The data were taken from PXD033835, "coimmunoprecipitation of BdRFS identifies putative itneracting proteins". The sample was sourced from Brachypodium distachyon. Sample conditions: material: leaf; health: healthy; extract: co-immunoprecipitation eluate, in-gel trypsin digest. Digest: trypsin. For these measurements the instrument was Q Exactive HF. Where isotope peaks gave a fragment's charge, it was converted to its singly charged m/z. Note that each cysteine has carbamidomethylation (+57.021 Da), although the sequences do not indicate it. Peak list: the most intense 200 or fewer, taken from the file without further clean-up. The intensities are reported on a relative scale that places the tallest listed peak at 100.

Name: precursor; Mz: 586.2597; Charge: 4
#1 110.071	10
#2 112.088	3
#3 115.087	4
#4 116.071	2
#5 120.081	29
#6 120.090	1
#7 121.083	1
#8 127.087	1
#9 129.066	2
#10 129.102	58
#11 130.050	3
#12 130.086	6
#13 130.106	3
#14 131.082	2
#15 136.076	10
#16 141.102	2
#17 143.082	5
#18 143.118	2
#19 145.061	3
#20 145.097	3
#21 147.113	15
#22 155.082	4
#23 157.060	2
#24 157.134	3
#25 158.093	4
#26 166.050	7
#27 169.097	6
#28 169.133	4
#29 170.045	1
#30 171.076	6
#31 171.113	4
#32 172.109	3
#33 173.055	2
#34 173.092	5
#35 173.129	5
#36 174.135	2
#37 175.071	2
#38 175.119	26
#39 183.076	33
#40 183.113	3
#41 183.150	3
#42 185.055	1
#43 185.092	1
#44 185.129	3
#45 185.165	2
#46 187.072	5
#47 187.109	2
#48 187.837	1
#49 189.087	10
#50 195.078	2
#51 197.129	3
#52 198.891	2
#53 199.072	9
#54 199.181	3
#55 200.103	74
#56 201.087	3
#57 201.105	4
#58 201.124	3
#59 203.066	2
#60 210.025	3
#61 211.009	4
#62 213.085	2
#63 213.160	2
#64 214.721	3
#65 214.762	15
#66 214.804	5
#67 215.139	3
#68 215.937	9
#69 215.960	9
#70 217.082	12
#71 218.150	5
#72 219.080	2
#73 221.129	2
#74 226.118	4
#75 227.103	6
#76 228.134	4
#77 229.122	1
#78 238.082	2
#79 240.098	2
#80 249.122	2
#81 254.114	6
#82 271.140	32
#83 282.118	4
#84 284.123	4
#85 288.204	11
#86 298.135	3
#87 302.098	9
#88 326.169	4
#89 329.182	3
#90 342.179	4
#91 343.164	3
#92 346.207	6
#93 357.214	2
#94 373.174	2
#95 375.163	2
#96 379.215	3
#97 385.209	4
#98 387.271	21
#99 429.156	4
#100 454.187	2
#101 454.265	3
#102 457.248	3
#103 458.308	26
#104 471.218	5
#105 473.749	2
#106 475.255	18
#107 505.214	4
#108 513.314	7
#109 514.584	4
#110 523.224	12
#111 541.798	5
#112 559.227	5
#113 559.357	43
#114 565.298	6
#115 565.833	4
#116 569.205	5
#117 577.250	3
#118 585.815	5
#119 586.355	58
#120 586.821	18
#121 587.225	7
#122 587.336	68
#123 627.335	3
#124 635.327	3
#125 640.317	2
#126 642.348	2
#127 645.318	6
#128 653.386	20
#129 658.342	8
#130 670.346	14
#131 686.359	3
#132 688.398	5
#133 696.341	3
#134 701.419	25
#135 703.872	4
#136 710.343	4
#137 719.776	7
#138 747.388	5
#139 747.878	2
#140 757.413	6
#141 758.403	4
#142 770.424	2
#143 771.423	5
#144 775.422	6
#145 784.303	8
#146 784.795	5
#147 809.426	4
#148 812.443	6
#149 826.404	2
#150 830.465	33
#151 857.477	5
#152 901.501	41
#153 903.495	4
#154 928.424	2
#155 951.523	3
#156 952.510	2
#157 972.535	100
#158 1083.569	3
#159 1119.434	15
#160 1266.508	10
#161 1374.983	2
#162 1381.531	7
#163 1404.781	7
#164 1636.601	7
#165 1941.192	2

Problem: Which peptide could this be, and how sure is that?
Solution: KCAERDEDDFN[+0.9840]GESETAVLR (high, 98%)

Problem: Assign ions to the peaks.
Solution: y1 at 175.119 | y2 at 288.204 | y3 at 387.271 | y4 at 458.308 | y5 at 559.357 | y6 at 688.398 | y7 at 775.422 | b5 at 645.318 | b6+++ at 254.114 | b9 at 1119.434 | b10 at 1266.508 | b11 at 1381.531 | b12++ at 719.776 | b13++ at 784.303 | y1-NH3 at 158.093 | y7-H2O at 757.413 | y7-NH3 at 758.403 | y7-H2O++ at 379.215 | b14-H2O at 1636.601 | N[+0.9840]GE internal at 302.098 | immonium R-NH3 at 112.088 | immonium F at 120.081 | immonium F M+1 at 121.083

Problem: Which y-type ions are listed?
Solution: y1, y2, y3, y4, y5, y6 and y7.